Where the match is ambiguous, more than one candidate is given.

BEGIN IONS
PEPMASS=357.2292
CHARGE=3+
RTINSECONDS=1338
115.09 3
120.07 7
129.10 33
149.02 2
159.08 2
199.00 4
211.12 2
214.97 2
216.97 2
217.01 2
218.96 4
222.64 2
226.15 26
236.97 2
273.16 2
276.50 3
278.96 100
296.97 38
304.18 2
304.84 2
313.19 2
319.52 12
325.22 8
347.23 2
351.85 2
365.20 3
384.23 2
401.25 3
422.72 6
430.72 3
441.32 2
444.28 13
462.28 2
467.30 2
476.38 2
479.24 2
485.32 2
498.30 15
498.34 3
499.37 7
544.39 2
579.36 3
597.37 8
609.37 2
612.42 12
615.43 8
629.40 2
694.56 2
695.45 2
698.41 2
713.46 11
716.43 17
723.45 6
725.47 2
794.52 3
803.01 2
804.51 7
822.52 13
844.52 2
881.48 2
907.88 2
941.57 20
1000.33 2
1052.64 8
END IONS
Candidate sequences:
  KPKSGKPKVT	near certain
Modifications: none
Cleavages seen: 8 of 9
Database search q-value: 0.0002
Precursor neutral mass: 1068.666 Da
Order taken from the database: K8-V9
Fragment annotation: 120.07 [y(1) +T], 347.23 [y(3) +KV], 444.28 [y(4) +P], 222.64 [y(4)^2], 629.40 [y(6) +GK], 716.43 [y(7) +S], 844.52 [y(8) +K], 941.57 [y(9) +P], 226.15 [b(2) +KP], 498.30 [b(5) +KSG], 723.45 [b(7) +KP], 698.41 [y(7)-H2O], 462.28 [y(9)-H2O^2], 609.37 [b(6)-NH3], 695.45 [a(7)], 273.16 [int(KSG)], 313.19 [int(PKS)], 325.22 [int(PKV)], 401.25 [int(KSGK)]

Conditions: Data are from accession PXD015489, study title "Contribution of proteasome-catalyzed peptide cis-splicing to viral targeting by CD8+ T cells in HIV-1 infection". organism=Homo sapiens. The sample: strain: C8166; material: T cell line cells; treatment: uninfected; extract: HLA class I-bound peptides (W6/32 immunoprecipitation). Digestion enzyme: none used. Spectra were acquired on Orbitrap Fusion Lumos.